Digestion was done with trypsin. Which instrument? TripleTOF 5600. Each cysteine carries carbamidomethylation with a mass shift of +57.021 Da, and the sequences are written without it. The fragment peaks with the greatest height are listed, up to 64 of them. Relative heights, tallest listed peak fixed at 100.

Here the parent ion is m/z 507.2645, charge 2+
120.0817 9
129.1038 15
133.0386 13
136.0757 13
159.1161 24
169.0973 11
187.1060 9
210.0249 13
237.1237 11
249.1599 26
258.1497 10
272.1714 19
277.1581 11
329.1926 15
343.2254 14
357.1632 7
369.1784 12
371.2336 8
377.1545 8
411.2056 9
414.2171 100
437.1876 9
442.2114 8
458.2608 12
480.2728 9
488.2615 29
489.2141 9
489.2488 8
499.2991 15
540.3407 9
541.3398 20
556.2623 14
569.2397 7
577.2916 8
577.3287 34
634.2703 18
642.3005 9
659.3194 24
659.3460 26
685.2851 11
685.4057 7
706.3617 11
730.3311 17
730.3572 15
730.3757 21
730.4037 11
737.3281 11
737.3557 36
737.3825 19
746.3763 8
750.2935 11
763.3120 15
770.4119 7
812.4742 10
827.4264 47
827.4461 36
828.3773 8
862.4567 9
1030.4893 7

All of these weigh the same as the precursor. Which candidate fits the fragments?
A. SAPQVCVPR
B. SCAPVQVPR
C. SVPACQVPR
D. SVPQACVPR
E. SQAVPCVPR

Answer: C

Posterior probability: 99%
Interpreted peaks:
414.2171	y7 2+
827.4264	y7
659.3194	y5
730.3757	y6
272.1714	y2
499.2991	y4
169.0973	b2-H2O
187.1060	b2
642.3005	y5-NH3
371.2336	y3